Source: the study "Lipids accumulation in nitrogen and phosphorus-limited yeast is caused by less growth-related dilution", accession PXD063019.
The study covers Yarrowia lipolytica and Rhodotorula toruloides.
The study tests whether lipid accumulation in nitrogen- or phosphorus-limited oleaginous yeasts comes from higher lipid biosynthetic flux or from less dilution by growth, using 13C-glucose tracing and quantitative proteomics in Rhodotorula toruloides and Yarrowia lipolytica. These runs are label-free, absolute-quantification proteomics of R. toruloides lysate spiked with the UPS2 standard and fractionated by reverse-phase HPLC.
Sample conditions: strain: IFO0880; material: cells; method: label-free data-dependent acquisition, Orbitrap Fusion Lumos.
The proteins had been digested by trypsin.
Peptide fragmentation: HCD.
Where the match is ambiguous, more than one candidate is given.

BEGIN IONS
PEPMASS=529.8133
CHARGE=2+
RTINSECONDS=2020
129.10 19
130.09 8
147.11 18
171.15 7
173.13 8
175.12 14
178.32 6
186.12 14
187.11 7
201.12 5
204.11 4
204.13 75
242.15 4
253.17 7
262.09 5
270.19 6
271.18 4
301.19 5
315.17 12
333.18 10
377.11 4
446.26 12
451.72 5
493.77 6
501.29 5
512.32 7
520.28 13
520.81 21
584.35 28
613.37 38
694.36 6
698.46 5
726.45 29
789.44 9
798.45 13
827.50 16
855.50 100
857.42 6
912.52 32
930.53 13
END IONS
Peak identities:
y1-H2O	129.10
y1-NH3	130.09
y1	147.11
y2-H2O	186.12
y2-NH3	187.11
y2	204.13
b2-NH3	253.17
b2	270.19
y3-H2O	315.17
y3	333.18
y4	446.26
prec-H2O(2+)	520.81
b5	613.37
a6	698.46
b6	726.45
y7	789.44
a7	827.50
b7	855.50
b8	912.52
Peptide candidates:
* IRTLELEGK, probability 0.50
* IRTIELEGK, probability 0.50
These differ only by I and L, which have the same mass.
Observed mass: 1057.612 Da